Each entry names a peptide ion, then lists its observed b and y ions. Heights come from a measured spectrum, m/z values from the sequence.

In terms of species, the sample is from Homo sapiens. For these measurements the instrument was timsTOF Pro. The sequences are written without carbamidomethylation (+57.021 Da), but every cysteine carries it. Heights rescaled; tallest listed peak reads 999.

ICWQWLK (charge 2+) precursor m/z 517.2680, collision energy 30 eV
```
• 260.197 -- 277 (y2)
• 274.122 -- 504 (b2)
• 446.276 -- 999 (y3)
• 574.335 -- 514 (y4)
• 588.260 -- 880 (b4)
• 760.414 -- 583 (y5)
• 774.339 -- 801 (b5)
• 887.423 -- 880 (b6)
• 920.445 -- 999 (y6)
```

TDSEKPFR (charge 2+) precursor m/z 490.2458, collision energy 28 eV
```
• 322.187 -- 557 (y2)
• 419.240 -- 999 (y3)
• 547.335 -- 682 (y4)
• 676.378 -- 720 (y5)
• 763.410 -- 903 (y6)
• 878.437 -- 577 (y7)
```

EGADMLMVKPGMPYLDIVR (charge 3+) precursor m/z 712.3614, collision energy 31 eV
```
• 258.108 -- 788 (b3)
• 373.135 -- 682 (b4)
• 387.271 -- 853 (y3)
• 438.253 -- 820 (y7^2)
• 502.298 -- 544 (y4)
• 580.810 -- 374 (y10^2)
• 615.382 -- 617 (y5)
• 617.260 -- 999 (b6)
• 644.858 -- 634 (y11^2)
• 694.392 -- 666 (y12^2)
• 759.912 -- 715 (y13^2)
• 778.446 -- 512 (y6)
• 816.454 -- 544 (y14^2)
• 875.499 -- 471 (y7)
• 881.974 -- 772 (y15^2)
• 939.488 -- 601 (y16^2)
• 975.006 -- 374 (y17^2)
• 1063.560 -- 796 (y9)
• 1160.613 -- 715 (y10)
• 1260.578 -- 447 (b12)
```

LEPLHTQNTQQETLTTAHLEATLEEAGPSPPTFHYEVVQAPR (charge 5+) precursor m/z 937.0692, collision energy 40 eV
```
• 570.336 -- 300 (y5)
• 590.330 -- 289 (b5)
• 645.826 -- 655 (b11^2)
• 669.404 -- 377 (y6)
• 760.871 -- 371 (b13^2)
• 770.899 -- 890 (y13^2)
• 798.447 -- 360 (y7)
• 814.415 -- 551 (y14^2)
• 862.941 -- 410 (y15^2)
• 891.452 -- 999 (y16^2)
• 926.971 -- 475 (y17^2)
• 933.479 -- 524 (b8)
• 961.510 -- 508 (y8)
• 1179.090 -- 633 (b21^2)
• 1229.614 -- 819 (b22^2)
• 1286.156 -- 339 (b23^2)
• 1350.677 -- 311 (b24^2)
• 1443.738 -- 300 (y12)
```

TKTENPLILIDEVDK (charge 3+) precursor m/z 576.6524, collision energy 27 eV
```
• 331.198 -- 390 (b3)
• 361.208 -- 532 (y3)
• 472.769 -- 633 (y8^2)
• 490.251 -- 378 (y4)
• 574.283 -- 443 (b5)
• 605.278 -- 396 (y5)
• 671.336 -- 502 (b6)
• 718.362 -- 999 (y6)
• 784.420 -- 396 (b7)
• 831.446 -- 650 (y7)
• 897.504 -- 284 (b8)
• 944.530 -- 443 (y8)
• 1010.588 -- 189 (b9)
```

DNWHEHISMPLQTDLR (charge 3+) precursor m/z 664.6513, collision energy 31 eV
```
• 288.203 -- 525 (y2)
• 410.162 -- 440 (b6^2)
• 416.156 -- 327 (b3)
• 421.740 -- 570 (y7^2)
• 466.704 -- 683 (b7^2)
• 487.260 -- 547 (y8^2)
• 504.278 -- 119 (y4)
• 510.220 -- 999 (b8^2)
• 575.740 -- 988 (b9^2)
• 624.267 -- 626 (b10^2)
• 632.336 -- 581 (y5)
• 682.258 -- 293 (b5)
• 744.838 -- 615 (b12^2)
• 745.420 -- 310 (y6)
• 788.899 -- 333 (y13^2)
• 819.317 -- 480 (b6)
• 842.473 -- 977 (y7)
• 852.875 -- 333 (b14^2)
• 909.417 -- 474 (b15^2)
• 932.401 -- 299 (b7)
• 973.514 -- 282 (y8)
• 1019.433 -- 339 (b8)
• 1060.546 -- 435 (y9)
• 1150.474 -- 638 (b9)
```

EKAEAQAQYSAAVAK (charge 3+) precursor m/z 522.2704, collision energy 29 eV
```
• 258.145 -- 831 (b2)
• 317.218 -- 642 (y3)
• 329.182 -- 606 (b3)
• 355.198 -- 438 (y7^2)
• 419.227 -- 56 (y8^2)
• 458.225 -- 316 (b4)
• 459.293 -- 764 (y5)
• 529.262 -- 347 (b5)
• 546.325 -- 576 (y6)
• 589.278 -- 459 (b11^2)
• 657.320 -- 265 (b6)
• 709.388 -- 601 (y7)
• 728.357 -- 240 (b7)
• 837.446 -- 504 (y8)
• 856.416 -- 285 (b8)
• 908.484 -- 999 (y9)
```

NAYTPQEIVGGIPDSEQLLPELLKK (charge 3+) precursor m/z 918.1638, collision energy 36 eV
```
• 349.151 -- 602 (b3)
• 450.198 -- 519 (b4)
• 547.251 -- 275 (b5)
• 675.310 -- 346 (b6)
• 727.471 -- 589 (y6)
• 755.430 -- 563 (y13^2)
• 868.993 -- 743 (y16^2)
• 917.436 -- 493 (b8)
• 918.527 -- 704 (y17^2)
• 953.639 -- 58 (y8)
• 975.070 -- 557 (y18^2)
• 1016.505 -- 295 (b9)
• 1039.591 -- 435 (y19^2)
• 1073.526 -- 659 (b10)
• 1081.698 -- 224 (y9)
• 1130.548 -- 461 (b11)
• 1152.146 -- 557 (y21^2)
• 1202.670 -- 442 (y22^2)
• 1243.632 -- 468 (b12)
• 1284.202 -- 698 (y23^2)
• 1297.773 -- 70 (y11)
• 1509.852 -- 538 (y13)
• 1542.743 -- 999 (b15)
```